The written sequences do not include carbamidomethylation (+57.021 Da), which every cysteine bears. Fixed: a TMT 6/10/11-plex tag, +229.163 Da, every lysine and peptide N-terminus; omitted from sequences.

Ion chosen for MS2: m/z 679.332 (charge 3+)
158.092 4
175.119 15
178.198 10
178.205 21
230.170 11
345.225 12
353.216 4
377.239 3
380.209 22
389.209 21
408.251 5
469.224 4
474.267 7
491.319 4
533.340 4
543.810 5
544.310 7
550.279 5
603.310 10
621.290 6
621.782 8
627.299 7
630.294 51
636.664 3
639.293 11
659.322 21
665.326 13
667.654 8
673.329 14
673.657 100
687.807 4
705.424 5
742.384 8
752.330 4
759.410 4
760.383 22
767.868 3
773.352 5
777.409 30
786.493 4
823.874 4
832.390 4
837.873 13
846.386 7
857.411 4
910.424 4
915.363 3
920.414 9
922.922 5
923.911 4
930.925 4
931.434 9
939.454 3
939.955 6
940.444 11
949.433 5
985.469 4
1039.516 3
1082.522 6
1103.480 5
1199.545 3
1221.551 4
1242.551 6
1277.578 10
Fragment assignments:
- 673.657: p-NH3(3+)
- 630.294: y10(2+)
- 777.409: b4
- 380.209: y6(2+)
- 760.383: b4-NH3
- 389.209: b4(2+)
- 175.119: y1
- 673.329: p-H2O(3+)
- 837.873: b11-NH3(2+)
- 345.225: y3
- 230.170: whole tag
- 639.293: b8(2+)
- 603.310: y5
- 1277.578: b8
- 920.414: b5-NH3
- 931.434: b13(2+)
- 742.384: y6-NH3
- 621.782: y10-NH3(2+)
- 474.267: y4
- 846.386: b11(2+)
- 621.290: y10-H2O(2+)
- 1242.551: y10-NH3
- 1082.522: y9-NH3
- 550.279: y9(2+)
- 773.352: b10-NH3(2+)
- 922.922: b13-NH3(2+)
- 857.411: y7-NH3
- 752.330: y12(2+)
- 469.224: b5(2+)
- 158.092: y1-NH3
- 985.469: y8-NH3
- 759.410: y6
- 687.807: y11(2+)
- 533.340: b2
- 377.239: b1
Top candidate: FREDCPQDREELGR (0.99)
Share of listed intensity explained: 71%
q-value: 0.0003
Protein match: FAD-linked sulfhydryl oxidase ALR (Gfer, P56213)

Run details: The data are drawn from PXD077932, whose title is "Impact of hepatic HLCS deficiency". Organism: Mus musculus. Proteins were subjected to digestion with trypsin. These are HCD spectra acquired on Orbitrap Fusion Lumos.